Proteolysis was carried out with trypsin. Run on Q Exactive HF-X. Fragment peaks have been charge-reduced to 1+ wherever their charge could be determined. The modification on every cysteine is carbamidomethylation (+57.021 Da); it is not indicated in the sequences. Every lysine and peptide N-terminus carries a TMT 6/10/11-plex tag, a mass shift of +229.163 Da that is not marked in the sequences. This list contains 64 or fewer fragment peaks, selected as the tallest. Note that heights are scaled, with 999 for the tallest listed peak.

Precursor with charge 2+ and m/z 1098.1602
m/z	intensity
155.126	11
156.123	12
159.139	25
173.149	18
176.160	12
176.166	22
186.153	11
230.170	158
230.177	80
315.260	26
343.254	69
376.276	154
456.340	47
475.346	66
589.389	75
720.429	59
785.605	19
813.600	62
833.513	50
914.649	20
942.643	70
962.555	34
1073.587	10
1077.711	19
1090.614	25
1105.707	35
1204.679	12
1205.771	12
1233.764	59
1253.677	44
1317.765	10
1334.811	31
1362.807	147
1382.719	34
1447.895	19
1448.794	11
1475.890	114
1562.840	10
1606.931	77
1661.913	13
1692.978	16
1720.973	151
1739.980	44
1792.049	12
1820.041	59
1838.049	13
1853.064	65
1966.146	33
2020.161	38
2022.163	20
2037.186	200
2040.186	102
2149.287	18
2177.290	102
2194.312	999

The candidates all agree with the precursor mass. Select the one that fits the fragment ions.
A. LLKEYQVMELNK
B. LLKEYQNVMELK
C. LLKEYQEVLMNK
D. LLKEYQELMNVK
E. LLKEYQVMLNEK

Selected: D, LLKEYQELMNVK.

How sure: high
Explained peaks: intact tag (230.170), y1 (376.276), b10 (1720.973), b7 (1362.807), b8 (1475.890), b9 (1606.931), y3 (589.389), b4 (942.643), b1 (343.254), y2 (475.346), y11 (1853.064), b3 (813.600), b11 (1820.041), b6 (1233.764), y4 (720.429), y5 (833.513), b2 (456.340), y8 (1253.677), y10 (1739.980), b5 (1105.707), y9 (1382.719), y6 (962.555), a7 (1334.811), a1 (315.260), y7 (1090.614), a4 (914.649), a3 (785.605), a8 (1447.895), a5 (1077.711), a10 (1692.978), a6 (1205.771), a11 (1792.049), y7-17 (1073.587)